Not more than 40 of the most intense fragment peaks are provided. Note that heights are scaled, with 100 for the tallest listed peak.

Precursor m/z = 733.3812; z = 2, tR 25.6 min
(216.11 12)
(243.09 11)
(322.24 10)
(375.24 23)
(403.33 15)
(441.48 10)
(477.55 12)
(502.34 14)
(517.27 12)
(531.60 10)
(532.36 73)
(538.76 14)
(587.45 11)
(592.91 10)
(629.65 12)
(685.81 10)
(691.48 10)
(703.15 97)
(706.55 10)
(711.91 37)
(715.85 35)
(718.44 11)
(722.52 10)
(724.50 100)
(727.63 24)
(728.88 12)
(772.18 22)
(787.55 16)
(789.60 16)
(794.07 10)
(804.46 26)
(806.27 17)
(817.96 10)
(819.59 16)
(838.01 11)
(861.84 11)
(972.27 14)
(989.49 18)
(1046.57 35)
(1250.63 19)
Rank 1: QSGFGGQTK(+43.01)PIFR
Confidence: 0.90
Also possible: n/a
Modified residues: carbamylation on K9
Precursor mass error: +0.3 ppm
Cleavages seen: 6 of 12
From protein: Large ribosomal subunit protein eL42 (rpl-36A, P48166)
Protein positions: 46-58
Order not fixed by the main ion series: Q1-S2, G3-F4, G6-Q7, T8-K9, P10-I11, F12-R13
Matched peaks:
216.11  b2
322.24  y2
517.27  b6-NH3
532.36  y4
724.50  precursor-H2O 2+
804.46  y6
989.49  y8
1046.57  y9
1250.63  y11

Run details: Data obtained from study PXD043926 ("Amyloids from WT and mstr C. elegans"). The sample was sourced from Caenorhabditis elegans. The study profiles the amyloid proteome of Caenorhabditis elegans, comparing wild-type (N2) worms with an mstr strain. Amyloids were enriched from young adult worms and analysed by bottom-up proteomics. Conditions of this sample: strain: N2; genotype: wild type; material: whole worms; time: young adult; extract: amyloid enrichment (water-recovered, NaCl-precipitated insoluble fraction). Enzyme used for proteolysis: trypsin. Fragmentation by HCD; spectra measured on Orbitrap Fusion Lumos. Fragment tolerance: 0.5 m/z.